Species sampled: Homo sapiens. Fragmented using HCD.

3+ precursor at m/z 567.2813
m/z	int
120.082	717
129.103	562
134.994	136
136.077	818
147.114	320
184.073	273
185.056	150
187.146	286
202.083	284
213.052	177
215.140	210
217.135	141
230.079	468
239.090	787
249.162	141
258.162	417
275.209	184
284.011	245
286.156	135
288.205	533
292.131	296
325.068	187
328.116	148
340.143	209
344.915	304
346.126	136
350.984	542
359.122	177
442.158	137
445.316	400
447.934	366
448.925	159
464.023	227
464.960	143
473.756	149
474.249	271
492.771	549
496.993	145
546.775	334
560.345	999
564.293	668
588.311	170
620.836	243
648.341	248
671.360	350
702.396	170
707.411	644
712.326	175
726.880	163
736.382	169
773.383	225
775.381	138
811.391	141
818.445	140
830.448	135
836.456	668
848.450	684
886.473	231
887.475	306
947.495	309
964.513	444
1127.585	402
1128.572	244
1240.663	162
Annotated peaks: 147.11 is y1 +K | 275.21 is y2 +K | 445.32 is y4 +GL | 560.35 is y5 +N[Deamidated] | 707.41 is y6 +F | 836.46 is y7 +E | 964.51 is y8 +Q | 1127.59 is y9 +Y | 564.29 is y9^2+ | 1240.66 is y10 +L | 620.84 is y10^2+ | 671.36 is y11^2+ +T | 230.08 is b2 +ND | 359.12 is b3 +E | 129.10 is y1-H2O | 818.45 is y7-H2O | 947.50 is y8-NH3 | 473.76 is y8-H2O^2+ | 474.25 is y8-NH3^2+ | 726.88 is y12-H2O^2+ | 213.05 is b2-NH3 | 442.16 is b4-H2O | 202.08 is a2 | 187.15 is TL-CO internal | 215.14 is TL internal | 292.13 is YQ internal | 328.12 is DET-H2O internal | 346.13 is DET internal | 120.08 is imm F | 136.08 is imm Y
Rank 1: NDETLYQEFN[Deamidated]GLKK
Confidence: 99%
Modifications: deamidation on N10 | Monoisotopic mass: 1698.8101 Da | Error: +7.0 ppm | Bond coverage: 11 of 13 | Organism: Homo sapiens